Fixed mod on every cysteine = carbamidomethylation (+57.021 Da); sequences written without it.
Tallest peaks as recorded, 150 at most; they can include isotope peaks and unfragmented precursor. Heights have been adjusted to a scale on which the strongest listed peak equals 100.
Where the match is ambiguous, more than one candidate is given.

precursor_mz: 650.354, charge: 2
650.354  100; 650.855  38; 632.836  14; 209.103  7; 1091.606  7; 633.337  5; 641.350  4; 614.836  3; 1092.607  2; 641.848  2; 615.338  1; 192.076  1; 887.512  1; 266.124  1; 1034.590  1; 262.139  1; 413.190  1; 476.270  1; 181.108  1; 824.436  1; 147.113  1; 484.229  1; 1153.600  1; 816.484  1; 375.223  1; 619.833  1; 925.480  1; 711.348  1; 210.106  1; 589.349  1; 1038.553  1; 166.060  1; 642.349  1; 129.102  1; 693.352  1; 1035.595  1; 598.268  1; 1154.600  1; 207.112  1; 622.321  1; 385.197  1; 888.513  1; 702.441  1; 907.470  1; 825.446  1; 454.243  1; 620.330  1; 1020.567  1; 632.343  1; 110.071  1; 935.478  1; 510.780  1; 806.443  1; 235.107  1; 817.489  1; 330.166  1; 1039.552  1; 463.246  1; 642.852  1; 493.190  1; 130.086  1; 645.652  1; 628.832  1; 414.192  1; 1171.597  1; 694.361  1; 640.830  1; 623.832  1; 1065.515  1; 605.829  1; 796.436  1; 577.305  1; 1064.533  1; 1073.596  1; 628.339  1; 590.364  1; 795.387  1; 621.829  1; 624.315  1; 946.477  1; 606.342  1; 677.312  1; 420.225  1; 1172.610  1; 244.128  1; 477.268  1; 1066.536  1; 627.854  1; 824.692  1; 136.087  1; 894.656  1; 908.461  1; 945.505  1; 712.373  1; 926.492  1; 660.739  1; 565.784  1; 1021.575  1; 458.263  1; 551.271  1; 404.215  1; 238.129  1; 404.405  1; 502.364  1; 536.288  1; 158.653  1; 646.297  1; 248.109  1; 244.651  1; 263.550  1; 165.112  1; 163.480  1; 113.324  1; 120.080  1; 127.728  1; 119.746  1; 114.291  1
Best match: AHGFANLLTLDK
Confidence: confident
PTMs: none | Chemical formula: C59H94N16O17 | Calculated mass: 1298.6983 Da | Backbone bonds with an ion: 11 of 11 | Neutral mass: 1298.693 Da
Fragment annotation:
y1+: 147.113
y2+: 262.139
y3+: 375.223
y4+: 476.270
y5+: 589.349
y6+: 702.441
y7+: 816.484
y8+: 887.512
y9+: 1034.590
y10+: 1091.606
y11++: 614.836
b2+: 209.103
b3+: 266.124
b4+: 413.190
b5+: 484.229
b6+: 598.268
b7+: 711.348
b8+: 824.436
b9+: 925.480
b9++: 463.246
b10+: 1038.553
b11+: 1153.600
b11++: 577.305
y1-H2O+: 129.102
y1-NH3+: 130.086
y2-H2O+: 244.128
y4-H2O+: 458.263
y10-H2O+: 1073.596
y11-H2O++: 605.829
b3-H2O+: 248.109
b7-H2O+: 693.352
b8-H2O+: 806.443
b8-NH3++: 404.215
b9-H2O+: 907.470
b9-NH3+: 908.461
b9-H2O++: 454.243
b10-H2O+: 1020.567
b10-H2O++: 510.780
a2+: 181.108
a3+: 238.129
a4+: 385.197
precursor-H2O++: 641.350
precursor++: 650.354
int(TLD): 330.166
Imm-H: 110.071
Imm-F: 120.080
b2+ isotope: 210.106
b4+ isotope: 414.192
y11++ isotope: 615.338
precursor-H2O++ isotope: 641.848
precursor-H2O++ 2nd isotope: 642.349
precursor-H2O++ 3rd isotope: 642.852
precursor++ isotope: 650.855
b7-H2O+ isotope: 694.361
y7+ isotope: 817.489
b8+ isotope: 825.446
y8+ isotope: 888.513
b10-H2O+ isotope: 1021.575
y9+ isotope: 1035.595
b10+ isotope: 1039.552
y10+ isotope: 1092.607
b11+ isotope: 1154.600

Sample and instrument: The sample: run type: standard. The technique used to fragment the peptides was HCD. Material: synthetic peptides.